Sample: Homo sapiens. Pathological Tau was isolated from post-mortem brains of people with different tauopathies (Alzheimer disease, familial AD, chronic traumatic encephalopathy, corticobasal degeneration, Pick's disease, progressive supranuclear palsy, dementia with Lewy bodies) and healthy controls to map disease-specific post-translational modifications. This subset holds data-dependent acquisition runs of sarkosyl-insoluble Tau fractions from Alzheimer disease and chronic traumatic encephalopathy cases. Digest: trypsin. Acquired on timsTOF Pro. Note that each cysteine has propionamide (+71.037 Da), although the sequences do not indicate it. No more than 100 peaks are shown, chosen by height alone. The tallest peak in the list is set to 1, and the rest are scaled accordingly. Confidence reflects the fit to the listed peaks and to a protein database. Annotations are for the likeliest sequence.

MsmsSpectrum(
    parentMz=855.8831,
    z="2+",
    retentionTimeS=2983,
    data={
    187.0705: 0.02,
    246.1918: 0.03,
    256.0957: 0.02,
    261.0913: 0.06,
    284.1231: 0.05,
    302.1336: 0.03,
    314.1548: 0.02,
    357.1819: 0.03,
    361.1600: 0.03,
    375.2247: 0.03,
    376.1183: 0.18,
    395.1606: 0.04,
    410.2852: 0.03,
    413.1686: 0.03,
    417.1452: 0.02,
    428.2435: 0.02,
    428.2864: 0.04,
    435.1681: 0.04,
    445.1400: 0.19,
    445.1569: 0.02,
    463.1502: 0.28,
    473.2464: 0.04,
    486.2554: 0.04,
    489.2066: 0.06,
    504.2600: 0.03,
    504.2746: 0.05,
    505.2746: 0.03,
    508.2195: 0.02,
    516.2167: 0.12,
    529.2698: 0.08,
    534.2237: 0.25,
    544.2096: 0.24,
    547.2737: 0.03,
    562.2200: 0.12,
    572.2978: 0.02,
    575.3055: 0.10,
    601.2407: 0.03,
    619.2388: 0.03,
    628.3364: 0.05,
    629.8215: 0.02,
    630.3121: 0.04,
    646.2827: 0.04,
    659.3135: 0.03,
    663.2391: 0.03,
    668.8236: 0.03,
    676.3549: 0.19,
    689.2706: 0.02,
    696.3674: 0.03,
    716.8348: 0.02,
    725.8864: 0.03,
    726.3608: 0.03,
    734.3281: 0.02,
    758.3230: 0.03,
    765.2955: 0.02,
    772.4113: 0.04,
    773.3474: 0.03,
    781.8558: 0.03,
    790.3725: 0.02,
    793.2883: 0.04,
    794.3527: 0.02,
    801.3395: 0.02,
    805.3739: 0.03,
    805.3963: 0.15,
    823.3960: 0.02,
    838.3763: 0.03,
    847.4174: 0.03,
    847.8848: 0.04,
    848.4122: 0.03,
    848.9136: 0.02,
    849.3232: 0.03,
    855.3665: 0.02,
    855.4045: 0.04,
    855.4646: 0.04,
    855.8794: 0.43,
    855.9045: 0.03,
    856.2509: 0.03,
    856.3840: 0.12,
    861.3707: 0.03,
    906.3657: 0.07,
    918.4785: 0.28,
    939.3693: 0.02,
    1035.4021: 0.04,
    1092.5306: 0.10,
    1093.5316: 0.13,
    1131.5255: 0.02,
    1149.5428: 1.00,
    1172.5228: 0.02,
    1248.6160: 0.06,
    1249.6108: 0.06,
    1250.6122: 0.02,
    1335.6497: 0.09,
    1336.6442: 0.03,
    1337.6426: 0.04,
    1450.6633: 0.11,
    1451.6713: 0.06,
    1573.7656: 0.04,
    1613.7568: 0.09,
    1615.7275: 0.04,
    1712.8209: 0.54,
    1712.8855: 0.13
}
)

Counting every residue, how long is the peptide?
Residues: 15.

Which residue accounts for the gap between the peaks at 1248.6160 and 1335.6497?
The spacing comes out at 87.0337. That corresponds to serine (S), residue mass 87.0320.

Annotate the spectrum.
1149.5428 → y10
855.8794 → p++
463.1502 → b4
918.4785 → y8
534.2237 → a5
544.2096 → b5-H2O
676.3549 → y6
445.1400 → b4-H2O
376.1183 → b3
805.3963 → y7
1093.5316 → y9 iso1
562.2200 → b5
856.3840 → p++ iso1
1450.6633 → y13
1092.5306 → y9
575.3055 → y5
1335.6497 → y12
906.3657 → b8
1248.6160 → y11
261.0913 → b2
1451.6713 → y13 iso1
1249.6108 → y11 iso1
284.1231 → int DSV-H2O
504.2746 → y4
793.2883 → b7
486.2554 → y4-H2O
1337.6426 → y12 iso2
1035.4021 → b9
375.2247 → y3
619.2388 → b6
781.8558 → y14-NH3++
302.1336 → int DSV
1336.6442 → y12 iso1
1250.6122 → y11 iso2
765.2955 → a7
790.3725 → y14++
716.8348 → y13-H2O++
1131.5255 → y10-H2O

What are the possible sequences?
* MEDSVGCLETAEEVK (prob. 99%)

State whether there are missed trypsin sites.
Missed cleavages: none.

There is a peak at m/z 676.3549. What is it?
The peak at m/z 676.3549 is the ion y6, which here means the last 6 residues (TAEEVK), charge 1+.

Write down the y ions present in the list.
y3, y4, y5, y6, y7, y8, y9, y10, y11, y12, y13 and y14.

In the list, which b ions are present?
b2, b3, b4, b5, b6, b7, b8 and b9.